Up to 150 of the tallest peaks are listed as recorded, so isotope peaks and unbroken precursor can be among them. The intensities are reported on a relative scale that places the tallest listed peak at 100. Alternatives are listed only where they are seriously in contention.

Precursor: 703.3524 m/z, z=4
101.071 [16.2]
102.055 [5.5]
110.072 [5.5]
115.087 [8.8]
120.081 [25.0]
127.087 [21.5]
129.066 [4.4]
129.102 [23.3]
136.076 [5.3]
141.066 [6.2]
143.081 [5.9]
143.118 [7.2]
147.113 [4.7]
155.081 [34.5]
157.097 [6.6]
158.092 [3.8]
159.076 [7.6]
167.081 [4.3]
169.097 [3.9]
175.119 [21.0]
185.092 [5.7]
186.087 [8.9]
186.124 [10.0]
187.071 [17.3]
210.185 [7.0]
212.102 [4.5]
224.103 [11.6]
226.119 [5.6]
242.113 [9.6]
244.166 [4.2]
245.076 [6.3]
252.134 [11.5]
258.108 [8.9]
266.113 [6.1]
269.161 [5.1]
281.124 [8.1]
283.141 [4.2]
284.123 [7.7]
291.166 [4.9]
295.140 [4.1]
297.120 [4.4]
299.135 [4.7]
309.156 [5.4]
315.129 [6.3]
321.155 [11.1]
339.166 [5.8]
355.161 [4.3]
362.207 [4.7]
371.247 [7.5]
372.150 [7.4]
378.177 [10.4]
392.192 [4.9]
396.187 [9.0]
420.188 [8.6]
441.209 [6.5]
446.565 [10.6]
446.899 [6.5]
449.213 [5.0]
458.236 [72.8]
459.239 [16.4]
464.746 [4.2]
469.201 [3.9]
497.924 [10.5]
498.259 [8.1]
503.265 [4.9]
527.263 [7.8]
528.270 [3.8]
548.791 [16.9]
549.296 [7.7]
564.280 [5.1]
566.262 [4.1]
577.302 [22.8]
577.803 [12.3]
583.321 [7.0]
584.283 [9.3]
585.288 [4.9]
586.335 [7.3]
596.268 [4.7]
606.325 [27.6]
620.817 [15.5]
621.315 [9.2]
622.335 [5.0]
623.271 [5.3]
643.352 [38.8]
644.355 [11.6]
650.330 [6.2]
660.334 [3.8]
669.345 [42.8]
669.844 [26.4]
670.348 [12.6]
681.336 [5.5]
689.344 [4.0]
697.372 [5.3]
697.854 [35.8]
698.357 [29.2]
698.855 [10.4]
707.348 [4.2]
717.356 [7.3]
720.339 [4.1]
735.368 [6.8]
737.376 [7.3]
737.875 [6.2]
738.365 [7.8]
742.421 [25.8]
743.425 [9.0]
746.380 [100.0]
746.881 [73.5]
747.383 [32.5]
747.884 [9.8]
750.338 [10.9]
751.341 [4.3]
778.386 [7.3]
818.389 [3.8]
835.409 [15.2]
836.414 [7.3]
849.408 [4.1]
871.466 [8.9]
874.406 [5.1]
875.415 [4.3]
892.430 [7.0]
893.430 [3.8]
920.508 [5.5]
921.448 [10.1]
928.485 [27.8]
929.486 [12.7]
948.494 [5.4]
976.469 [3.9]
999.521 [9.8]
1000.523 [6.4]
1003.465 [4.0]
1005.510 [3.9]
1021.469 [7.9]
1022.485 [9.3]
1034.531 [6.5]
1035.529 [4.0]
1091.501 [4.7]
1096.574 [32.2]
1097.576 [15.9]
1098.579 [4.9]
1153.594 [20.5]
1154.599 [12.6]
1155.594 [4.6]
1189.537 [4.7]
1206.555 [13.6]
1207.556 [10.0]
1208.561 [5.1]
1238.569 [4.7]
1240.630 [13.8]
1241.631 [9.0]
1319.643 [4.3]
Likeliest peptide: GEQGPPGPPGFQGLPGPSGPAGEVGKPGER (very high, 99%)
Modifications: none; Chemical formula: C123H188N36O40; Protein's organism: Homo sapiens; Order not fixed by the main ion series: G1-E2, G7-G10, Q12-G13, P27-E29
Annotated peaks: 101.07 is Q immonium, 102.06 is E immonium, 120.08 is F immonium, 127.09 is GP-CO internal, 129.07 is AG internal, 129.10 is VG-CO internal, 155.08 is GP internal, 157.10 is VG internal, 158.09 is y1-NH3, 159.08 is a2, 167.08 is PS-H2O internal, 169.10 is PA internal, 175.12 is y1, 185.09 is PS internal, 186.09 is QG internal, 186.12 is GK internal, 187.07 is b2, 224.10 is GPS-H2O internal, 226.12 is GPA internal, 242.11 is GPS internal, 252.13 is GPP internal, 258.11 is EQ internal, 266.11 is PGE-H2O internal, 283.14 is QGP internal, 284.12 is PGE internal, 297.12 is b3-H2O, 299.14 is GPSG internal, 309.16 is GPPG internal, 315.13 is b3, 339.17 is PGPS internal, 355.16 is PAGE internal, 372.15 is b4, 396.19 is PGPSG internal, 441.21 is y4-NH3, 446.57 is y14(3+), 446.90 is y14(3+) 13C, 458.24 is y4, 459.24 is y4 13C, 464.75 is y9(2+), 469.20 is b5, 497.92 is y16(3+), 498.26 is y16(3+) 13C, 503.27 is PPGPPG internal, 527.26 is PPGFQ internal, 528.27 is PPGFQ internal 13C, 548.79 is y11(2+), 549.30 is y11(2+) 13C, 566.26 is b6, 577.30 is y12(2+), 577.80 is y12(2+) 13C, 584.28 is PPGFQG internal, 585.29 is PPGFQG internal 13C, 586.34 is y5, 620.82 is y13(2+), 621.32 is y13(2+) 13C, 643.35 is y6, 644.36 is y6 13C, 660.33 is y14-H2O(2+), 669.35 is y14(2+), 669.84 is y14(2+) 13C, 670.35 is y14(2+) 13C2, 689.34 is y15-NH3(2+), 697.85 is y15(2+), 698.36 is y15(2+) 13C, 698.86 is y15(2+) 13C2, 737.38 is y16-H2O(2+), 737.88 is y16-H2O(2+) 13C, 742.42 is y7, 743.43 is y7 13C, 746.38 is y16(2+), 746.88 is y16(2+) 13C, 747.38 is y16(2+) 13C2, 747.88 is y16(2+) 13C3, 871.47 is y8, 874.41 is b10, 875.42 is b10 13C, 928.49 is y9, 929.49 is y9 13C, 999.52 is y10, 1000.52 is y10 13C, 1003.47 is b11-H2O, 1021.47 is b11, 1096.57 is y11, 1097.58 is y11 13C, 1098.58 is y11 13C2, 1153.59 is y12, 1154.60 is y12 13C, 1155.59 is y12 13C2, 1189.54 is b13-NH3, 1206.56 is b13, 1207.56 is b13 13C, 1208.56 is b13 13C2, 1240.63 is y13, 1241.63 is y13 13C, 1319.64 is b14

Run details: This sample is of Homo sapiens origin. Sample conditions: strain: normal human dermal fibroblasts (primary); material: cell culture supernatant (secreted proteins); treatment: untreated control; method: label-free DDA, Q Exactive. Digestion enzyme: trypsin. Fragmentation type: HCD.